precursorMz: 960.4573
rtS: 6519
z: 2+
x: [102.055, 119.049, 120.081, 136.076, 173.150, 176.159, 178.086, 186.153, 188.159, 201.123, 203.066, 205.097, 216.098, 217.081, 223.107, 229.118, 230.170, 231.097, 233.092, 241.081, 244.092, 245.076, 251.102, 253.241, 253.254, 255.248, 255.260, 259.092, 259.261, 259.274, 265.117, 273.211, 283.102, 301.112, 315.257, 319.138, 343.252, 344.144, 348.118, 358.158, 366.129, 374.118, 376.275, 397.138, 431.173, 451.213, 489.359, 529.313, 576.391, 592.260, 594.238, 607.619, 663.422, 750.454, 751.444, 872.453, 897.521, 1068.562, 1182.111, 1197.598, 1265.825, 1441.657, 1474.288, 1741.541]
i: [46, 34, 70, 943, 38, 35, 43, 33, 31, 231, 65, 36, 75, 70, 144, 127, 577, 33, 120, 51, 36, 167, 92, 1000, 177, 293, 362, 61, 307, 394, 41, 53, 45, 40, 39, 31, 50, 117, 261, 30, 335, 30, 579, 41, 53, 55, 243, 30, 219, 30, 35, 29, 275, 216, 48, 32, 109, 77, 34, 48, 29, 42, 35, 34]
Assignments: 136.076 -> immonium Y, 376.275 -> y1, 230.170 -> tag ion, 366.129 -> b3, 663.422 -> y4, 348.118 -> b3-H2O, 489.359 -> y2, 201.123 -> internal-SI, 576.391 -> y3, 750.454 -> y5, 245.076 -> internal-DE, 223.107 -> a2, 229.118 -> internal-DI, 233.092 -> b2-H2O, 344.144 -> internal-DID, 897.521 -> y6, 251.102 -> b2, 120.081 -> immonium F, 217.081 -> internal-DE-CO, 203.066 -> internal-SD, 259.092 -> internal-EE, 431.173 -> internal-SDID, 241.081 -> internal-EE-H2O, 102.055 -> immonium E, 283.102 -> internal-EGN-H2O, 301.112 -> internal-EGN, 594.238 -> b5, 231.097 -> internal-EE-CO, 319.138 -> internal-GNF, 374.118 -> internal-DEE, 358.158 -> internal-IDE
Proposed sequence: YSDIDEEGNFSSSIK[TMT6plex] 0.99
Formula: C80[13C]4H127N18[15N]O32
Monoisotopic mass: 1918.8999 Da
Explained intensity: 60%
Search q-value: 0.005
Protein: Acyl-coenzyme A oxidase (MGAL_10B014494, A0A8B6F498)
Species: Mytilus galloprovincialis
Residues whose order the peaks leave open: Y1-S2, I4-D5, E6-N9

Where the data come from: The sample originates from Mytilus galloprovincialis. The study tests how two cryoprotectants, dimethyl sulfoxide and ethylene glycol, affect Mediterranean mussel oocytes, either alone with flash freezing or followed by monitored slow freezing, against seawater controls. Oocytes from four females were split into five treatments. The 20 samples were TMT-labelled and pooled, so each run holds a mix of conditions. Experimental condition: material: oocytes; multiplexed conditions: seawater control, DMSO 1.5 M, ethylene glycol 1.5 M, each cryoprotectant with flash freezing or monitored slow freezing; fraction: 1. Enzyme used for proteolysis: trypsin. MS/MS acquired on LTQ Orbitrap Elite.